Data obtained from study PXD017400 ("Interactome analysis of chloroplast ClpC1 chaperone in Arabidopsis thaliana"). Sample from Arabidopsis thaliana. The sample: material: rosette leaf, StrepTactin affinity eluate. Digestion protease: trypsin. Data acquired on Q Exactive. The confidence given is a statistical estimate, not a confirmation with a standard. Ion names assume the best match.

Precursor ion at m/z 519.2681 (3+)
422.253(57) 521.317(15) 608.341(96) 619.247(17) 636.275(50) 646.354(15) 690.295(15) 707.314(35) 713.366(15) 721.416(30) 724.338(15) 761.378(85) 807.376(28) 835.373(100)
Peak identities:
| m/z | ion |
|---|---|
| 521.317 | y5 |
| 608.341 | y6 +S |
| 636.275 | b5 |
| 707.314 | b6 +A |
| 835.373 | b7 +Q |
| 619.247 | b5-NH3 |
| 690.295 | b6-NH3 |
| 807.376 | a7 |
Leading candidate: NSRYDAQISVFGAK (confidence 90%)
PTMs: none | Chemical formula: C68H106N20O22 | Error: +2.2 ppm | Matched intensity: 62% | Bond coverage: 5 of 13 | Observed mass: 1554.782 Da | Order taken from the database: N1-D5, V10-K14